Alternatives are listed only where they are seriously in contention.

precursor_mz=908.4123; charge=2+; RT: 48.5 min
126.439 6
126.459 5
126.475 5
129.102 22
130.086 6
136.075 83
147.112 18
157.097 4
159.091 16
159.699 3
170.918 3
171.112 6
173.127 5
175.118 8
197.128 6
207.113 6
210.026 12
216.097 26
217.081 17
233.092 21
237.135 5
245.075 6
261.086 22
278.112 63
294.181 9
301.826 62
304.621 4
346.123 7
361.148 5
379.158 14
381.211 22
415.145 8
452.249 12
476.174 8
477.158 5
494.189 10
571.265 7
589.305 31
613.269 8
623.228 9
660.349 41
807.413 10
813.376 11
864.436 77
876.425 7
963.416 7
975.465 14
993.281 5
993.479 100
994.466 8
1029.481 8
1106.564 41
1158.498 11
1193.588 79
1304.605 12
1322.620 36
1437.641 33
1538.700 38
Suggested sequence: YNTDESIEGFAHASFK
Probability: 99%
Also possible: none found
Precursor error: -0.6 ppm
Protein match: Isocitrate dehydrogenase [NADP] (SMACR_06282, A0A8S8ZWI8)
Residues: 234-249
Taxon: Sordaria macrospora
Neutral mass: 1814.810 Da
Termini: one end was not made by the enzyme
Ion assignments: 993.479 y9; 136.075 imm. Y; 1193.588 y11; 864.436 y8; 278.112 b2; 660.349 y6; 1106.564 y10; 1538.700 y14; 1322.620 y12; 1437.641 y13; 589.305 y5; 216.097 NT internal; 261.086 b2-NH3; 129.102 y1-H2O; 381.211 y3; 147.112 y1; 217.081 TD internal; 379.158 b3; 975.465 y9-H2O; 1304.605 y12-H2O; 452.249 y4; 494.189 b4; 807.413 y7; 294.181 y2; 623.228 b5; 476.174 b4-H2O; 346.123 TDE internal; 245.075 DE internal; 130.086 y1-NH3; 361.148 b3-H2O; 477.158 b4-NH3

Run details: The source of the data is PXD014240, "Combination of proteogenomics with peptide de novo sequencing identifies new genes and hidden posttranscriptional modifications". Source organism: Sordaria macrospora. Experimental condition: strain: R19027 (wild type); genotype: wild type; genome: PRJNA391581; material: mycelium; time: 7 days; medium: BMM liquid medium; method: trypsin digestion, pH 8. Peptides were produced with trypsin as the protease.